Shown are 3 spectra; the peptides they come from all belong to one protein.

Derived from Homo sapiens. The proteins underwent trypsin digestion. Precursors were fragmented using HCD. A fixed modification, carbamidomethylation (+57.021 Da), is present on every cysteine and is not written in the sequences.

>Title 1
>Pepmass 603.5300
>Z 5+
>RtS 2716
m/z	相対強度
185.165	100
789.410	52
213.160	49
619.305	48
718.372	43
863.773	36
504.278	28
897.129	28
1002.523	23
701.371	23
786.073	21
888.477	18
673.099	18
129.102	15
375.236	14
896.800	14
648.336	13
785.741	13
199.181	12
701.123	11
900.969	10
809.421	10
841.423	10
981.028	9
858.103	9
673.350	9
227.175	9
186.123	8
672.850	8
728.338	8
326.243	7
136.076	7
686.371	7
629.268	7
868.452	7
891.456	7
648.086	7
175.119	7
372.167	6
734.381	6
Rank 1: VLIVYAHQEPKSFNGSLKNVAVDELSR
Chance of being right: 99%
Annotated peaks:
* 185.165 = a2
* 789.410 = y7
* 213.160 = b2
* 619.305 = y5
* 718.372 = y6
* 863.773 = y23+++
* 504.278 = y4
* 897.129 = y24+++ iso1
* 1002.523 = y9
* 786.073 = y21+++ iso1
* 888.477 = y8
* 375.236 = y3
* 896.800 = y24+++
* 785.741 = y21+++
* 199.181 = LI-CO internal
* 809.421 = y22+++
* 981.028 = y18++
* 227.175 = LI internal
* 326.243 = b3
* 136.076 = immonium Y
* 868.452 = y16++
* 175.119 = y1
* 372.167 = YAH internal

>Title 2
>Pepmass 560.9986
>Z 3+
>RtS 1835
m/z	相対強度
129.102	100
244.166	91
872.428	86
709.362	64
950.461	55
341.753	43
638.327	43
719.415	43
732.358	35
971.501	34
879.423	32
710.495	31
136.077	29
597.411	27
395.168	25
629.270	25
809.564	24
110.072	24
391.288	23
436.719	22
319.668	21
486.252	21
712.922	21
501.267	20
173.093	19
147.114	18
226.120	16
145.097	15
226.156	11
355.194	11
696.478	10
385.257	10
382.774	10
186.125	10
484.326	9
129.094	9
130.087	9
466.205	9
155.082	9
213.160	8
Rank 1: AGKKVLIVYAHQEPK
Chance of being right: 99%
Annotated peaks:
* 129.102 = y1-H2O
* 244.166 = y2
* 872.428 = y7
* 709.362 = y6
* 638.327 = y5
* 719.415 = b13++
* 971.501 = y8
* 710.495 = b7
* 136.077 = immonium Y
* 597.411 = b6
* 395.168 = HQE internal
* 809.564 = b8
* 110.072 = immonium H
* 436.719 = y7++
* 319.668 = y5++
* 486.252 = y8++
* 712.922 = y12++
* 501.267 = y4
* 147.114 = y1
* 226.156 = y2-H2O
* 385.257 = b4
* 186.125 = GK internal
* 484.326 = b5
* 130.087 = y1-NH3
* 466.205 = AHQE internal
* 213.160 = VL internal

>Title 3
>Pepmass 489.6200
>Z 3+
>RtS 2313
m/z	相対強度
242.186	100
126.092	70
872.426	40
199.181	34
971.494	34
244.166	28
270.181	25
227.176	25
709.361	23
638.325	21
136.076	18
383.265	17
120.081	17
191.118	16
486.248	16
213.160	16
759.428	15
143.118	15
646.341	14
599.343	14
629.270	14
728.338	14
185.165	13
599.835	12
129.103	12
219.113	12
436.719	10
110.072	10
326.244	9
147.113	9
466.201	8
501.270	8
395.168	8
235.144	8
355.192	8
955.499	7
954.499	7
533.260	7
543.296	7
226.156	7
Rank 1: (+42.01)-KVLIVYAHQEPK
Chance of being right: 85%
Also possible: K(+42.01)VLIVYAHQEPK, 5%
The fragments leave the site open.
Annotated peaks (first sequence):
* 242.186 = a2
* 872.426 = y7
* 199.181 = LI-CO internal
* 971.494 = y8
* 244.166 = y2
* 270.181 = b2
* 227.176 = LI internal
* 709.361 = y6
* 638.325 = y5
* 136.076 = immonium Y
* 383.265 = b3
* 486.248 = y8++
* 213.160 = VL internal
* 143.118 = a1
* 599.343 = y10++
* 185.165 = VL-CO internal
* 129.103 = y1-H2O
* 436.719 = y7++
* 110.072 = immonium H
* 326.244 = VLI internal
* 147.113 = y1
* 466.201 = AHQE internal
* 501.270 = y4
* 395.168 = HQE internal
* 355.192 = y3-H2O
* 226.156 = y2-H2O

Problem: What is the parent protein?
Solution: Ribosyldihydronicotinamide dehydrogenase [quinone] (NQO2, P16083).

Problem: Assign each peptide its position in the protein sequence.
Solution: AGKKVLIVYAHQEPK (2-16), KVLIVYAHQEPK (5-16), VLIVYAHQEPKSFNGSLKNVAVDELSR (6-32).

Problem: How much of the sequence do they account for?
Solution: Together they cover 31 out of 231 residues (13%).